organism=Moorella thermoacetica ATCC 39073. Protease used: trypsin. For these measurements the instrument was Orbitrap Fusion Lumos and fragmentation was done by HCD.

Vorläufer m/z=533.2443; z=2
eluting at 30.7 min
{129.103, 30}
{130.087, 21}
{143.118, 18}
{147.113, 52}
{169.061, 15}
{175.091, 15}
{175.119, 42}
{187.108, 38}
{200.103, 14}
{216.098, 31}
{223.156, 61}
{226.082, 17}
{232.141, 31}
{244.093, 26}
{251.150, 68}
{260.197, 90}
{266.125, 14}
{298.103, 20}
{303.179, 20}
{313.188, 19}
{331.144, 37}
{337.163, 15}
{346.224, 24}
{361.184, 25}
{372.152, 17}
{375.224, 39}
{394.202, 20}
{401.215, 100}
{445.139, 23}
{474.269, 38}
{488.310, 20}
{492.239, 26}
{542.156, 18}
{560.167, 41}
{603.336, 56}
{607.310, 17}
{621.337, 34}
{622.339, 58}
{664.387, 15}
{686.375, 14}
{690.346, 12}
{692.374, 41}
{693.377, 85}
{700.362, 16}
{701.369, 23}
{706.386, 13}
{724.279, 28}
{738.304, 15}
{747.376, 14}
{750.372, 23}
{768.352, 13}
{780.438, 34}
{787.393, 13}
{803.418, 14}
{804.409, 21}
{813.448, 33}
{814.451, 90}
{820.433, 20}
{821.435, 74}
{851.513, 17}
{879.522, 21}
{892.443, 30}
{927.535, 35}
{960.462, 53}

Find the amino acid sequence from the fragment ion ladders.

The precursor m/z of 533.2443 at charge 2+ translates to a neutral mass of 1064.474 Da.

Reading the y ions from the C-terminus, with water plus a proton (19.018) as the start:
y1 147.113: +128.095 = K
y2 260.197: +113.084 = L/I
y3 375.224: +115.027 = D
y4 488.310: +113.086 = L/I
y5 603.336: +115.026 = D
y6 750.372: +147.036 = M(+15.99)
End of the y ladder to MH+: 315.11 = a mass that would fit E + W

Putting the steps together: <315.11>M(ox)DLDLK. This is not a full sequence. I and L are not distinguished.

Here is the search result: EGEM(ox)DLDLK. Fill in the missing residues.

The gap of 315.11 is EGE, calculated 315.107.
Whole peptide: calculated 1064.470 Da, measured 1064.474.

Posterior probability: 0.99
Fragment ions:
147.113	y1+
260.197	y2+
375.224	y3+
488.310	y4+
603.336	y5+
750.372	y6+
129.103	y1-H2O+
130.087	y1-NH3+
686.375	y6-CH4SO+
169.061	b2-H2O+
298.103	b3-H2O+
445.139	b4-H2O+
560.167	b5-H2O+
Probably co-isolated: NEQAFIEGR (2+), giving y1+ 175.119, y2+ 232.141, b2+ 244.093, y3+ 361.184, b3+ 372.152, y4+ 474.269, y5+ 621.337, y6+ 692.374, y7+ 820.433